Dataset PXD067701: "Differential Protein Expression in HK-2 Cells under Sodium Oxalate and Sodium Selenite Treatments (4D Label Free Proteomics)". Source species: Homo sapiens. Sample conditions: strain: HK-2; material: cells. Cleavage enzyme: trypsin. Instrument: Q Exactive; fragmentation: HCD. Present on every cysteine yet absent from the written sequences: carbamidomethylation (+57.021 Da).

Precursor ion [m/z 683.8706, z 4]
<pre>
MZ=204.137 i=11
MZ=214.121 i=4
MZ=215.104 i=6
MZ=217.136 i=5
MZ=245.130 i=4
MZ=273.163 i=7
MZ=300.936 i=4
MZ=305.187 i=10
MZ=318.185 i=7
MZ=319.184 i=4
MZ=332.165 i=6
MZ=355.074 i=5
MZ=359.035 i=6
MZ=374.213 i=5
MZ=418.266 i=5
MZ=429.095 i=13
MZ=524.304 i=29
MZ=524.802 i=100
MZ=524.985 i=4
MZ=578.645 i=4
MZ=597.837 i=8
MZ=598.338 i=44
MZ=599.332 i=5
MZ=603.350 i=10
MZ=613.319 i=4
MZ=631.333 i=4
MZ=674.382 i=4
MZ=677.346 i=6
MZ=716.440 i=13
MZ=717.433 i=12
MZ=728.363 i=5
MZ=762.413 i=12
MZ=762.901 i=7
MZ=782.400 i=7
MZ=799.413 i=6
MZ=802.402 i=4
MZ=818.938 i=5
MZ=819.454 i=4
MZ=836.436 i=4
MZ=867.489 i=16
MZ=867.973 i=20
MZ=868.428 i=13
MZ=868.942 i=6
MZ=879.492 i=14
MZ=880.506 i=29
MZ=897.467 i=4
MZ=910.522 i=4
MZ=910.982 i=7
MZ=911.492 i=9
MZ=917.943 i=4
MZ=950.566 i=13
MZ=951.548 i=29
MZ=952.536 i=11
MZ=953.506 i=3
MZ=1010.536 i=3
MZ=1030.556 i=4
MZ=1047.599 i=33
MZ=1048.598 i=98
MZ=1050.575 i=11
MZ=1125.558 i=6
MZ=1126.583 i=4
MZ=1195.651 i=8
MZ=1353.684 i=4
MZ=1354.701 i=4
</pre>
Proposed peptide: NVGESVAAALSPLGIEVDIDVEHGGKR - probable
Modifications: none
Formula: C117H194N34O41
Calculated mass: 2731.4141 Da
Precursor mass error: +14.3 ppm
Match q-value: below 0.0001
Protein's organism: Homo sapiens
Stretches of unproven order: N1-V2, G3-A8, G14-I15, E16-V17, D20-R27
Labelled peaks: 897.467 = y8, 1010.536 = y9, 1125.558 = y10, 1353.684 = y12, 677.346 = y12 2+, 762.413 = y14 2+, 818.938 = y15 2+, 578.645 = y16 3+, 910.982 = y17 2+, 214.121 = b2, 728.363 = b8, 799.413 = b9, 911.492 = y17 2+ M+1